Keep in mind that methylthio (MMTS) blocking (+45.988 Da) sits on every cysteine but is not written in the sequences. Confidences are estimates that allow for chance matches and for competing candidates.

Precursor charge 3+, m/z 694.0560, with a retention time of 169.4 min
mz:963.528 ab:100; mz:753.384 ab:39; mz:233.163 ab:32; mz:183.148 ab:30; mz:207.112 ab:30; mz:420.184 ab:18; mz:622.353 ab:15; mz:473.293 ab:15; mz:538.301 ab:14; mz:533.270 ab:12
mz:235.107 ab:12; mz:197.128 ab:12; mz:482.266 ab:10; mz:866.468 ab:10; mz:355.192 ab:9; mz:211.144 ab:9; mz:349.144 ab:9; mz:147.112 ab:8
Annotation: 147.112 = y1 +K, 622.353 = y5, 753.384 = y6 +M, 866.468 = y7 +I, 963.528 = y8 +P, 482.266 = y8^2, 235.107 = b2 +SF, 349.144 = b3 +N, 420.184 = b4 +A, 533.270 = b5 +I, 207.112 = a2, 183.148 = int PI-CO, 197.128 = int VP, 211.144 = int PI
Putative peptide: SFNAILGTLTVPIMFNTLK
Probability: 99%
Other possibilities: none close
Chemical formula: C97H158N22O26S
Calculated mass: 2079.1438 Da
Explained intensity: 82%
Backbone bonds with an ion: 9 of 18
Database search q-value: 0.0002
Protein match: Dolichyl-phosphate-mannose--protein mannosyltransferase 4 (PMT4, P46971)
Protein's organism: Saccharomyces cerevisiae
Order taken from the database: S1-F2, L6-V11, F15-L18

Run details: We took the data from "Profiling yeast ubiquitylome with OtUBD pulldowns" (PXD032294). Species sampled: Saccharomyces cerevisiae. Recorded for this sample: material: whole cell lysate, affinity pulldown eluate; medium: YPD; time: mid-exponential phase. Proteolysis was carried out with trypsin. Measured on Q Exactive.